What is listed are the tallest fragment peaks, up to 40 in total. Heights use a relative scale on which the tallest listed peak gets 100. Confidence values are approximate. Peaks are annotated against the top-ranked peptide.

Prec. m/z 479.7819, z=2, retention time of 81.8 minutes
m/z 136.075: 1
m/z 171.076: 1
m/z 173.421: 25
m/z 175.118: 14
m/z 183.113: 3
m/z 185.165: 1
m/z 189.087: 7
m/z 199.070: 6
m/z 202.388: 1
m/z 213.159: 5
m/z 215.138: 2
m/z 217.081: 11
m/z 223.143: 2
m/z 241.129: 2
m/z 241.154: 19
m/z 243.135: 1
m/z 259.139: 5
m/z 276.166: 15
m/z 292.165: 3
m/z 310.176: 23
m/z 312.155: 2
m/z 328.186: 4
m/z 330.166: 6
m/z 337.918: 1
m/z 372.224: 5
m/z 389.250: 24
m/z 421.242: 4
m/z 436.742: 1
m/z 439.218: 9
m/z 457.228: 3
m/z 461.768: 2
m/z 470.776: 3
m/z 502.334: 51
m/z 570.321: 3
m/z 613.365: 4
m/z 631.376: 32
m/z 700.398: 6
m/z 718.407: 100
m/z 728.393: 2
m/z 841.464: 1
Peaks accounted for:
175.12 → y1 +R
276.17 → y2 +T
389.25 → y3 +L
502.33 → y4 +L
631.38 → y5 +E
328.19 → b3 +VVE
457.23 → b4 +E
259.14 → y2-NH3
372.22 → y3-NH3
613.37 → y5-H2O
421.24 → y7-H2O++
310.18 → b3-H2O
439.22 → b4-H2O
470.78 → parent-H2O++
215.14 → internal LT
243.14 → internal EL
Rank 1: VVEELLTR
Assignment confidence: 0.99
Formula: C42H75N11O14; Theoretical neutral mass: 957.5495 Da; Mass error: -0.3 ppm; Matched intensity: 49%; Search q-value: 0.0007; Protein match: Scy_1426 protein (SCY_1426, A7A2D1); Position in protein: 482-489

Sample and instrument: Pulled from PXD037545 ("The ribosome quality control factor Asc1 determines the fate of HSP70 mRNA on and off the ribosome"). Organism of origin: Saccharomyces cerevisiae. The sample: strain: BY4741; material: cell lysate; genotype: Asc1-3xFLAG tagged; treatment: heat shock 42°C; time: 1 h; medium: YPD; extract: anti-FLAG immunoprecipitation. The protease here was trypsin. Analysis was carried out on Orbitrap Fusion.